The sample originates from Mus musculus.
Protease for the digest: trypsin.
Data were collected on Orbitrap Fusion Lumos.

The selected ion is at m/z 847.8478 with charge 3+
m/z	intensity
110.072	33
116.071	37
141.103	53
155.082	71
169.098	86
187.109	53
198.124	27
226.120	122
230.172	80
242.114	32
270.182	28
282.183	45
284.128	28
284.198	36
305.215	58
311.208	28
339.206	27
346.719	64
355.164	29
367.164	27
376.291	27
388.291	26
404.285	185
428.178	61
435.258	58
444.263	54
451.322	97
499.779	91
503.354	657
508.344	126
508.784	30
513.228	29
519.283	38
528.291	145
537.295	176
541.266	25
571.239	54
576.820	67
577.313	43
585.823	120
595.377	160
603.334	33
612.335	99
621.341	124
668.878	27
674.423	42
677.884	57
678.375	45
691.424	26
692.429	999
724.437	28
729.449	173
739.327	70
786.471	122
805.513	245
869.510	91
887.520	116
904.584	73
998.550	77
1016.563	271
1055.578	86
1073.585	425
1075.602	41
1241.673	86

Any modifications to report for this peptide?
Yes. Modification list: a TMTpro tag on the N-terminus and a TMTpro tag on K20.

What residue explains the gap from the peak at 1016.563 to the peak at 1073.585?
gap=57.022; residue=glycine (G); residue mass=57.021

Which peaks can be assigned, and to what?
141.103	int. PA-CO
155.082	int. GP
169.098	int. PA
226.120	int. GPA
242.114	int. PSG
270.182	int. GLV
282.183	int. PAL
284.128	int. PEG
284.198	int. LLG
305.215	intact tag
339.206	int. GPAL
346.719	y4(2+)
355.164	int. EGPA
376.291	a1
404.285	b1
451.322	y1
503.354	b2
508.344	y2
571.239	int. PEGTEG
595.377	y3
674.423	y4-H2O
692.429	y4
729.449	b4
786.471	b5
805.513	y5
869.510	b6-H2O
887.520	b6
904.584	y6
998.550	b7-H2O
1016.563	b7
1055.578	b8-H2O
1073.585	b8
1241.673	b10

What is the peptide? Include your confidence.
{"(tmtpro)-VVPEGTEGPALLGLVLPSGK(tmtpro)": "near certain"}

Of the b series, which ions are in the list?
b1, b2, b4, b5, b6, b7, b8 and b10.

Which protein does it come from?
Erythrocyte membrane protein band 4.1 like 1 (Epb41l1, E9PV14), residues 1045 to 1064.